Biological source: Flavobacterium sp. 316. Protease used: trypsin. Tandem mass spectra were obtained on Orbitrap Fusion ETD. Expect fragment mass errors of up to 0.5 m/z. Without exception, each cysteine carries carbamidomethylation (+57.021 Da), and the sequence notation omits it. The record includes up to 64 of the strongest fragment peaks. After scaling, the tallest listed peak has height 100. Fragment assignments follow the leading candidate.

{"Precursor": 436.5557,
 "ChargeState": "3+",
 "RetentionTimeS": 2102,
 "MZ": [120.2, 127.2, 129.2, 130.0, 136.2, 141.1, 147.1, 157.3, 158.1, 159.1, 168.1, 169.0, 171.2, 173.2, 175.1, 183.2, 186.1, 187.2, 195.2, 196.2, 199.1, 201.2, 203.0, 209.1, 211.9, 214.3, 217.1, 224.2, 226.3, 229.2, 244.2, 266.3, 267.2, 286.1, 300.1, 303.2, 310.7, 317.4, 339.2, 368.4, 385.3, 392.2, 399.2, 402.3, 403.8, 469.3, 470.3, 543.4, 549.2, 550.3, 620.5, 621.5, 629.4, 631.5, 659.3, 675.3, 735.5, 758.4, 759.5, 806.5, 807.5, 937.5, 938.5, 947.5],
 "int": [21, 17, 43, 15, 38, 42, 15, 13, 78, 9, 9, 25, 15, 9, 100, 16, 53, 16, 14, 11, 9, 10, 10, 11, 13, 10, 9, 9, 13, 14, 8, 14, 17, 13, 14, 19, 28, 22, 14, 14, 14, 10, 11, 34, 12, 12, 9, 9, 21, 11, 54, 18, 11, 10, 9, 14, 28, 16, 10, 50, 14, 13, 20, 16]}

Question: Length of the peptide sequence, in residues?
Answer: 12 residues in total.

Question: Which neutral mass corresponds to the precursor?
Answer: Mass (neutral) 1306.645 Da, computed as (m/z − 1.00728) × 3.

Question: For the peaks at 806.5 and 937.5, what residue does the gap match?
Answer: Spacing 131.0 -> methionine (M), residue mass 131.0.

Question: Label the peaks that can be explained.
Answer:
  175.1 y1+
  303.2 y2+
  402.3 y3+
  620.5 y5+
  735.5 y6+
  368.4 y6++
  806.5 y7+
  403.8 y7++
  937.5 y8+
  469.3 y8++
  186.1 b2+
  300.1 b3+
  385.3 y3-NH3+
  168.1 b2-H2O+
  158.1 a2+
  120.2 imm F
  621.5 y5+ 13C
  807.5 y7+ 13C

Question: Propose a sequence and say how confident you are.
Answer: NANAMADAFVKR
Match confidence: 99%